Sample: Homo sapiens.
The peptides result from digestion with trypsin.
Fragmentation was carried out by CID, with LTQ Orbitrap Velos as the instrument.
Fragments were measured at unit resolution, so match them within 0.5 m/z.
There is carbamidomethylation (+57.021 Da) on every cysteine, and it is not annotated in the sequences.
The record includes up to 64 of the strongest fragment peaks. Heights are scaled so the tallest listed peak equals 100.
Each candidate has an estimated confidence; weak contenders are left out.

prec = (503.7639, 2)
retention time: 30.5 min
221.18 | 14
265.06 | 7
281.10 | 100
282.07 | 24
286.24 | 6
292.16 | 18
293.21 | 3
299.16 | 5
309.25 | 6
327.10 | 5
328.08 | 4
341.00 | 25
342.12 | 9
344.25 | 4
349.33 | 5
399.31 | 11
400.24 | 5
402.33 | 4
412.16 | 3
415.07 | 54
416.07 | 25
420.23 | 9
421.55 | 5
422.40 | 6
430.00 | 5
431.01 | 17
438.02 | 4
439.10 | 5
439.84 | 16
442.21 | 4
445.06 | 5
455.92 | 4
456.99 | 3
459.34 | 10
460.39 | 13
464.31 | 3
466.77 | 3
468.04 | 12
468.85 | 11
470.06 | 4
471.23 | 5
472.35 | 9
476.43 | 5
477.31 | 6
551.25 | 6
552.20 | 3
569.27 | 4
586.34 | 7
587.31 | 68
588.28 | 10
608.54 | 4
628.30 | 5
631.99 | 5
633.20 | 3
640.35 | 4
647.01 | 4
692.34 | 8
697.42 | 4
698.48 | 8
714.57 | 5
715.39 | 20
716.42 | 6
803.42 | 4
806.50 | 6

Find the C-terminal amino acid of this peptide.
Arginine, symbol R.

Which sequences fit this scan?
AGYQSTLTR[Label:13C(6)15N(4)] (secure)

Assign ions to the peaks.
y2 286.24, y3 399.31, y5 587.31, y6 715.39, y7++ 439.84, b3 292.16, b4 420.23, y6-H2O 697.42, y8-H2O++ 459.34, y5 M+1 588.28, y6 M+1 716.42